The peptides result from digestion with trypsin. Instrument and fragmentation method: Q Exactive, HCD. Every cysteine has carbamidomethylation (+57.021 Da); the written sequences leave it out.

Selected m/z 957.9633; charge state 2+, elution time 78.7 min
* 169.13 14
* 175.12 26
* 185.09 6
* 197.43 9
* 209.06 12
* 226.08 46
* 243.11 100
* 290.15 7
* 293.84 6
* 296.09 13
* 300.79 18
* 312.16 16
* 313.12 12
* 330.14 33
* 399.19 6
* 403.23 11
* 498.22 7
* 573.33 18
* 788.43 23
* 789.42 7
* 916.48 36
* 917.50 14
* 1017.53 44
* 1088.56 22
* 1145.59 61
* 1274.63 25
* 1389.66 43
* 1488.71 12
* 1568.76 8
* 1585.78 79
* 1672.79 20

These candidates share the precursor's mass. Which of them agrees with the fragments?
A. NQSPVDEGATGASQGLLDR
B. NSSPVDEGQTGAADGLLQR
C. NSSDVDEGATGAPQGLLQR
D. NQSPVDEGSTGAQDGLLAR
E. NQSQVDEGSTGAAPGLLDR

Option A.

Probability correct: 99%
Interpreted peaks:
| m/z | ion |
|---|---|
| 243.11 | b2 |
| 1585.78 | y16 |
| 1145.59 | y12 |
| 226.08 | b2-NH3 |
| 1017.53 | y10 |
| 1389.66 | y14 |
| 916.48 | y9 |
| 330.14 | b3 |
| 175.12 | y1 |
| 1274.63 | y13 |
| 788.43 | y7 |
| 1088.56 | y11 |
| 1672.79 | y17 |
| 573.33 | y5 |
| 313.12 | b3-NH3 |
| 1488.71 | y15 |
| 403.23 | y3 |
| 1568.76 | y16-NH3 |
| 498.22 | int(PVDEG) |
| 290.15 | y2 |
| 185.09 | int(SP) |